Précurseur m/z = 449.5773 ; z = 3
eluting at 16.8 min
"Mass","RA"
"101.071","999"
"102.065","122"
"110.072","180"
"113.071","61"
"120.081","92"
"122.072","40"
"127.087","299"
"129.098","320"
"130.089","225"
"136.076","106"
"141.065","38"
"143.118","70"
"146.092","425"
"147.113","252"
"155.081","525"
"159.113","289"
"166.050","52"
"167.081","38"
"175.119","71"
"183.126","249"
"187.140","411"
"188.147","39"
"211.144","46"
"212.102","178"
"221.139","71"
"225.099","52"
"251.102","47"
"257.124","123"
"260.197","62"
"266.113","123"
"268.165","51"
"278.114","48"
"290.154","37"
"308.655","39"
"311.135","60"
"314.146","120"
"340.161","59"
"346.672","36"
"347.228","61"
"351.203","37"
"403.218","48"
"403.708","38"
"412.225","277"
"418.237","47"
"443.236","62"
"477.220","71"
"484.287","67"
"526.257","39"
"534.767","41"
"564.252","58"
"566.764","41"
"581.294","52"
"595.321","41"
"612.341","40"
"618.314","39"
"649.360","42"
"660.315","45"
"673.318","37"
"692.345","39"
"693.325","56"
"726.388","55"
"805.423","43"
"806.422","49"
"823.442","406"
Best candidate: (cam)-AQGPLPNQHSLK
Confidence in the match: 0.75
Neutral mass: 1345.710 Da
Identified fragments: [(147.113, "y1"), (260.197, "y2"), (347.228, "y3"), (484.287, "y4"), (612.341, "y5"), (726.388, "y6"), (823.442, "y7"), (412.225, "y7(2+)"), (257.124, "b2"), (314.146, "b3"), (595.321, "y5-NH3"), (805.423, "y7-H2O"), (806.422, "y7-NH3"), (403.218, "y7-H2O(2+)"), (403.708, "y7-NH3(2+)"), (101.071, "a1"), (268.165, "internal GPL"), (340.161, "internal PNQ"), (477.220, "internal PNQH"), (564.252, "internal PNQHS"), (110.072, "immonium H")]

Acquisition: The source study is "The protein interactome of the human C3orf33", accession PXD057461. The origin of the sample is Homo sapiens. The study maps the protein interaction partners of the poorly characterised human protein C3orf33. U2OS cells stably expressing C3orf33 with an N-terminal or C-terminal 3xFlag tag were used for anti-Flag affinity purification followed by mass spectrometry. Sample conditions: strain: U2OS; material: cells; genotype: stable expression of 3xFlag-tagged C3orf33; treatment: anti-Flag affinity purification; medium: DMEM high glucose with 10% FBS; extract: anti-Flag bead eluate (3xFlag peptide competition). Digestion was done with trypsin. Spectrometer: Q Exactive.